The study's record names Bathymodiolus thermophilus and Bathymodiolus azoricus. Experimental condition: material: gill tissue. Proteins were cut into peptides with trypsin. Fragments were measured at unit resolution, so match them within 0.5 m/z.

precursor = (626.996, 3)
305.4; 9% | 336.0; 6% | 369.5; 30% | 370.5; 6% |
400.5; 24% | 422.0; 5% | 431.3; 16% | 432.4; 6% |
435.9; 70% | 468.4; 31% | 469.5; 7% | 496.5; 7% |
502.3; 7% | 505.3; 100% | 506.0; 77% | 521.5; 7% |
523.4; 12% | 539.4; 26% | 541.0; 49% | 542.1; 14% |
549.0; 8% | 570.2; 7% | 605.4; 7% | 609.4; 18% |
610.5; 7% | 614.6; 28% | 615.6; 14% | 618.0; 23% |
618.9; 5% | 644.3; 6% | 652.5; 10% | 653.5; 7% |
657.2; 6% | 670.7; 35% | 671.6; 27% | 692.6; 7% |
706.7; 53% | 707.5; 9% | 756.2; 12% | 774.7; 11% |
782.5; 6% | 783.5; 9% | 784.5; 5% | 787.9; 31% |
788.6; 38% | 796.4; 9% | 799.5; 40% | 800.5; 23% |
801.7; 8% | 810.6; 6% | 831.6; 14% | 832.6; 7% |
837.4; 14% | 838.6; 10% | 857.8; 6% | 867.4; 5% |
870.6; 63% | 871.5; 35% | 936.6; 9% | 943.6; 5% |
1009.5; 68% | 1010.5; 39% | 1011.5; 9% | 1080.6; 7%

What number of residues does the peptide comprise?
Peptide length = 17 residues.

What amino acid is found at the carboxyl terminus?
K (lysine).

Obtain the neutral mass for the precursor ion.
1877.966 Da; that is (m/z − 1.00728) times 3.

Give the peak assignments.
305.4	y(3)
468.4	y(4)
539.4	y(5)
652.5	y(6)
783.5	y(7)
1009.5	y(9)
505.3	y(9)++
1080.6	y(10)
541.0	y(10)++
756.2	y(14)++
369.5	b(3)
523.4	b(5)
336.0	b(6)++
799.5	b(7)
400.5	b(7)++
870.6	b(8)
435.9	b(8)++
549.0	b(10)++
614.6	b(11)++
706.7	b(13)++
787.9	b(14)++
831.6	b(15)++
796.4	y(15)-H2O++
782.5	b(7)-NH3
670.7	b(12)++ or b(6)
370.5	b(3) isotope
469.5	y(4) isotope
784.5	y(7) isotope
800.5	b(7) isotope
871.5	b(8) isotope
1010.5	y(9) isotope

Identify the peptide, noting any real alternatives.
RLVPGFEAPEMLAYSAK
P(correct): 99%
Other contenders: none close

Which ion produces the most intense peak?
At m/z 505.3 the ion is y(9)++, which denotes the last 9 residues (PEMLAYSAK), charge 2+.

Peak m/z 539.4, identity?
The ion y(5) accounts for m/z 539.4: the last 5 residues (AYSAK), charge 1+.

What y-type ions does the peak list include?
y3, y4, y5, y6, y7, y9, y10 and y14.

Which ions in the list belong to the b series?
b3, b5, b6, b7, b8, b10, b11, b13, b14 and b15.